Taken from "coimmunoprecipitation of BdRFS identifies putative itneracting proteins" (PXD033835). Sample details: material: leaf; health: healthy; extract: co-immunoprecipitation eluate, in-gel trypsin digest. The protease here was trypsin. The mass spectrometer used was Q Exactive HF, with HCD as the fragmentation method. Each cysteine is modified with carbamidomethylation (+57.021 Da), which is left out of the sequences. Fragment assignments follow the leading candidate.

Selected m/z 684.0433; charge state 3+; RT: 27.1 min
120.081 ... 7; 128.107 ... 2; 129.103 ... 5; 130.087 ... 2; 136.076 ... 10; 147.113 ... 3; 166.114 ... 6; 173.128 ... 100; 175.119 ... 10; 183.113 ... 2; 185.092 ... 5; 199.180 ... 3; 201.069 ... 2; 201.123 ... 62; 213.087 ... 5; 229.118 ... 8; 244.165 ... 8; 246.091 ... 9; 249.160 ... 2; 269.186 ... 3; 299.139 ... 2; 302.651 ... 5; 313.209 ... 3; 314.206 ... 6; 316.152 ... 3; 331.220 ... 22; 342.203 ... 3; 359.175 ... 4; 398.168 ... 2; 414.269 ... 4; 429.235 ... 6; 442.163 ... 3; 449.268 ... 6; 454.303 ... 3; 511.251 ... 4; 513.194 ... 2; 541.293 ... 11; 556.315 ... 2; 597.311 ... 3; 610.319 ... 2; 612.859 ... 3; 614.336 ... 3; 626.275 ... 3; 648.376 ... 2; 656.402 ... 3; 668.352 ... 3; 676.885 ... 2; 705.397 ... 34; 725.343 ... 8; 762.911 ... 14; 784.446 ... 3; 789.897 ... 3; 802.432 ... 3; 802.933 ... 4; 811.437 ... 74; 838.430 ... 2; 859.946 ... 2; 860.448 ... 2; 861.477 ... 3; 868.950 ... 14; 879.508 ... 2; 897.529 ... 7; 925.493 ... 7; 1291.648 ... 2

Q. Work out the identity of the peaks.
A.
- 175.119: y1 +R
- 331.220: y2 +R
- 166.114: y2++
- 614.336: y5 +PAD
- 784.446: y7 +VA
- 897.529: y8 +L
- 449.268: y8++
- 556.315: y10++ +VD
- 612.859: y11++ +L
- 648.376: y12++ +A
- 676.885: y13++ +G
- 705.397: y14++ +G
- 762.911: y15++ +D
- 811.437: y16++ +P
- 868.950: y17++ +D
- 925.493: y18++ +I
- 201.123: b2 +SL
- 314.206: b3 +I
- 429.235: b4 +D
- 313.209: y2-H2O
- 597.311: y5-NH3
- 668.352: y6-NH3
- 802.432: y16-H2O++
- 859.946: y17-H2O++
- 183.113: b2-H2O
- 173.128: a2
- 185.092: DP-CO internal
- 213.087: DP internal
- 229.118: ID internal
- 342.203: LID internal
- 398.168: PDGGA internal
- 511.251: PDGGAL internal
- 802.933: y16-H2O++ 13C
- 860.448: y17-H2O++ 13C

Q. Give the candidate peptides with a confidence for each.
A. SLIDPDGGALVDLVAPADRR [0.90]

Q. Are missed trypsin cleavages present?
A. 1 missed: after R19.